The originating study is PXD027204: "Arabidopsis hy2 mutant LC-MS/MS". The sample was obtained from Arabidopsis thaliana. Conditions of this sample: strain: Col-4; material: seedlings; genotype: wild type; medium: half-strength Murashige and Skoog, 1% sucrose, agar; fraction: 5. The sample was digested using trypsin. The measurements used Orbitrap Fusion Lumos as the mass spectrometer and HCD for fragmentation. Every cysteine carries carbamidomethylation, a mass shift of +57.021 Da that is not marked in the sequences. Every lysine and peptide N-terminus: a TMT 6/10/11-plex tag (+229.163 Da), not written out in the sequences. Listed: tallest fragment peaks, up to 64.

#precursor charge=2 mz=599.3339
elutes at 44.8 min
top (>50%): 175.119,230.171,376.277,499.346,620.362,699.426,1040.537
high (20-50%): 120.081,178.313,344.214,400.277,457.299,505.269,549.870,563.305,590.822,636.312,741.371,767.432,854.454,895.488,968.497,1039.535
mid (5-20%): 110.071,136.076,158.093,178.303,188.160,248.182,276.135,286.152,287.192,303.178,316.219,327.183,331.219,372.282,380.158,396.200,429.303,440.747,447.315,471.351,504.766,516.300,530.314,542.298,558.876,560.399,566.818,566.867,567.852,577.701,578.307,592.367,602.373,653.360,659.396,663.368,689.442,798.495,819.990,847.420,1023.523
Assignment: NLYFQQR [very strong]
Molecular formula: C52[13C]4H85N14[15N]O14
Precursor mass error: +2.3 ppm
Order taken from the database: none
Ion assignments:
ion	m/z
Imm-F	120.081
Imm-Y	136.076
y_1-NH3+	158.093
y_1+	175.119
tag ion	230.171
y_2-NH3+	286.152
y_2+	303.178
a_1+	316.219
b_1+	344.214
a_2+	429.303
b_2+	457.299
y_4+	578.307
precursor-NH3++	590.822
a_3+	592.367
b_3+	620.362
y_5+	741.371
b_4+	767.432
y_6+	854.454
b_5+	895.488